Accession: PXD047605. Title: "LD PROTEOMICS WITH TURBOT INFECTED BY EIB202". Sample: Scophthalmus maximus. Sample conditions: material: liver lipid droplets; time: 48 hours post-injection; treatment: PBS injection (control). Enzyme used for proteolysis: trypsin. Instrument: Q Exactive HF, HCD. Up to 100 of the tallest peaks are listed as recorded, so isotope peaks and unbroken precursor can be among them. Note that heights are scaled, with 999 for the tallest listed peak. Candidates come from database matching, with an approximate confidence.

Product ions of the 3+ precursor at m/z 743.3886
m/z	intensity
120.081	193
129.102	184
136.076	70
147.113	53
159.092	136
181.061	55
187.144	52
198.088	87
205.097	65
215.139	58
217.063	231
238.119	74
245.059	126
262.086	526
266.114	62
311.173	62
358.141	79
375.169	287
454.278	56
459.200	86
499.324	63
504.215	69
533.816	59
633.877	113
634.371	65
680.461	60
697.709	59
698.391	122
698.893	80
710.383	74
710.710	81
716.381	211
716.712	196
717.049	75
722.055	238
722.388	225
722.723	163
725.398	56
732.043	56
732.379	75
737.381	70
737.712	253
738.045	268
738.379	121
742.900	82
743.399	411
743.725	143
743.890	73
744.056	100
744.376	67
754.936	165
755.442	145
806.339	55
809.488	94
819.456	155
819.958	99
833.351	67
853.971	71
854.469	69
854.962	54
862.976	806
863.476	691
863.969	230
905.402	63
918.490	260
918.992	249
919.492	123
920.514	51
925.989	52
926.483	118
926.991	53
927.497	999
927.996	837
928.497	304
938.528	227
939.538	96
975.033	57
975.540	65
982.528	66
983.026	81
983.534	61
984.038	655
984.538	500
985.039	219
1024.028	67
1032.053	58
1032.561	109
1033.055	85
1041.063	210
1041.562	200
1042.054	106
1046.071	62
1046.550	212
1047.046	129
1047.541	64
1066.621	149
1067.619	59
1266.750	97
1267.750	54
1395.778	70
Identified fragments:
147.11: y1 +K
454.28: y3 +H(cam)L
809.49: y6 +ELI
938.53: y7 +E
1066.62: y8 +K
533.82: y8++
1266.75: y10 +SL
633.88: y10++
1395.78: y11 +E
698.39: y11++
754.94: y12++ +I
819.46: y13++ +E
862.98: y14++ +S
927.50: y15++ +E
984.04: y16++ +L
1041.06: y17++ +N
262.09: b2 +M(ox)N
375.17: b3 +L
504.22: b4 +E
129.10: y1-H2O
920.51: y7-H2O
853.97: y14-H2O++
918.49: y15-H2O++
975.03: y16-H2O++
1032.05: y17-H2O++
198.09: b2-CH4SO
245.06: b2-NH3
311.17: b3-CH4SO
358.14: b3-NH3
722.06: precursor-CH4SO+++
737.38: precursor-H2O+++
737.71: precursor-NH3+++
698.89: y11++ isotope
722.39: precursor-CH4SO+++ isotope
722.72: precursor-CH4SO+++ 2nd isotope
738.05: precursor-NH3+++ isotope
738.38: precursor-NH3+++ 2nd isotope
755.44: y12++ isotope
819.96: y13++ isotope
854.47: y14-H2O++ isotope
863.48: y14++ isotope
918.99: y15-H2O++ isotope
919.49: y15-H2O++ 2nd isotope
928.00: y15++ isotope
928.50: y15++ 2nd isotope
939.54: y7 isotope
975.54: y16-H2O++ isotope
984.54: y16++ isotope
985.04: y16++ 2nd isotope
1032.56: y17-H2O++ isotope
1033.06: y17-H2O++ 2nd isotope
1041.56: y17++ isotope
1067.62: y8 isotope
1267.75: y10 isotope
Assignment: M(ox)NLESEIESLKEELIH(cam)LK (favoured, 75%) / none of these (outside chance, 25%)
Precursor neutral mass: 2227.144 Da